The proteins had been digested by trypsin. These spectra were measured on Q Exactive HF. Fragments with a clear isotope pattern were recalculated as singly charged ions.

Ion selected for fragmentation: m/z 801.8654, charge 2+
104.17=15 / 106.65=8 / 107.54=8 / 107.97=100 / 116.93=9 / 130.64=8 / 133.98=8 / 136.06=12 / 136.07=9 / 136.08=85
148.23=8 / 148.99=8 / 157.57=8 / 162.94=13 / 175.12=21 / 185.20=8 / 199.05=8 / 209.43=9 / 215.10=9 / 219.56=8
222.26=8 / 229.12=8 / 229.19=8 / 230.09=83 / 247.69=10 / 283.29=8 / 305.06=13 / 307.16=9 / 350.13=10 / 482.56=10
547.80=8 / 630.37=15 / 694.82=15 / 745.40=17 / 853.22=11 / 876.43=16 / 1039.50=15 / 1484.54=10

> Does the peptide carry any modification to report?
None to report.

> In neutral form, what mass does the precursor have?
(m/z − 1.00728) × 2 = 1601.716 Da.

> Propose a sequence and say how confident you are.
VDYGEYMDKNNVR, 99%

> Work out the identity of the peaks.
136.08 = Imm-Y, 175.12 = y(1), 745.40 = y(6), 876.43 = y(7), 694.82 = y(11)++, 1039.50 = y(8), 630.37 = y(5), 350.13 = internal YGE, 215.10 = b(2)

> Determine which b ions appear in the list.
b2.

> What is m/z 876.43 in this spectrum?
The ion y(7) accounts for m/z 876.43: the last 7 residues (MDKNNVR), charge 1+.

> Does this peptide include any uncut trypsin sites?
1: after K9.

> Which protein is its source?
Single-stranded DNA-binding protein, mitochondrial (Ssbp1, Q9CYR0), residues 114 to 126.